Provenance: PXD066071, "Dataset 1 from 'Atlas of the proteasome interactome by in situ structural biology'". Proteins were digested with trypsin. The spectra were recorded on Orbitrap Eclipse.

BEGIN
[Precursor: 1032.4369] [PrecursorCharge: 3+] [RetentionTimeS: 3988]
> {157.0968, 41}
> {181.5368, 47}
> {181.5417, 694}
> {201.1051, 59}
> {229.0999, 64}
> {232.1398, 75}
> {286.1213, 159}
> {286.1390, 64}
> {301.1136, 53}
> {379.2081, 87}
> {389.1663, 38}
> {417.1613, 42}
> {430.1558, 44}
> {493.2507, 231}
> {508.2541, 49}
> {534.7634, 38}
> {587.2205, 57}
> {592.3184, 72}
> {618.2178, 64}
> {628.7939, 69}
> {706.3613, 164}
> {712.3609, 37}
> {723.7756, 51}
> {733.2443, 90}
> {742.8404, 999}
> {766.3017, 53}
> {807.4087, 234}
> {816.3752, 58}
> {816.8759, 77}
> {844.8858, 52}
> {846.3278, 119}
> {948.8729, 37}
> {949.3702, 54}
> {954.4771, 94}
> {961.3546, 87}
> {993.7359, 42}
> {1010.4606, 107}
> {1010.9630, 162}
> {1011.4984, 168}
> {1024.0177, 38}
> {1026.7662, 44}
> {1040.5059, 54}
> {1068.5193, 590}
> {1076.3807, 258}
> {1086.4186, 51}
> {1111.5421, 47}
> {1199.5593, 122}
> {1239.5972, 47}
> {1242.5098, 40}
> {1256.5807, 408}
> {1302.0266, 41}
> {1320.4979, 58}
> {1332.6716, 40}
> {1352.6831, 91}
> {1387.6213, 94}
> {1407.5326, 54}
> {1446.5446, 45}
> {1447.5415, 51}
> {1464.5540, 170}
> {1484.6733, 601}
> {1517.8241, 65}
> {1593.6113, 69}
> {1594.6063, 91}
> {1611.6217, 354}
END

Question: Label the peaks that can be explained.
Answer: y2+ at 232.1398 | y3+ at 379.2081 | y4+ at 493.2507 | y5+ at 592.3184 | y6+ at 706.3613 | y7+ at 807.4087 | y8+ at 954.4771 | y9+ at 1011.4984 | y10+ at 1068.5193 | y10++ at 534.7634 | y11+ at 1199.5593 | y12+ at 1256.5807 | y12++ at 628.7939 | y13+ at 1387.6213 | y14+ at 1484.6733 | y14++ at 742.8404 | y15++ at 816.3752 | y16++ at 844.8858 | y19++ at 1010.4606 | b3+ at 301.1136 | b4+ at 430.1558 | b6+ at 618.2178 | b7+ at 733.2443 | b8+ at 846.3278 | b9+ at 961.3546 | b10+ at 1076.3807 | b12+ at 1320.4979 | b13+ at 1407.5326 | b14+ at 1464.5540 | b15+ at 1611.6217 | b14-H2O+ at 1446.5446 | b15-H2O+ at 1593.6113 | b15-NH3+ at 1594.6063 | precursor-NH3+++ at 1026.7662 | internal PM-CO at 201.1051 | internal PM at 229.0999 | internal PMG at 286.1213 | internal PMGM at 417.1613 | y15++ M+1 at 816.8759 | y19++ M+1 at 1010.9630 | b14-H2O+ M+1 at 1447.5415

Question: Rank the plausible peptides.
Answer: {"NGEEGMDIDDPFSGFPMGMGGFTNVNFGR": "firm"}

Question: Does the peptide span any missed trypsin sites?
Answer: None present.

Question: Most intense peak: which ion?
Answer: For m/z 742.8404, the assignment is y14++: the last 14 residues (PMGMGGFTNVNFGR), charge 2+.

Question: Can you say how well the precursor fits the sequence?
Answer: The calculated m/z is 1032.4371, so the error is -0.2 ppm.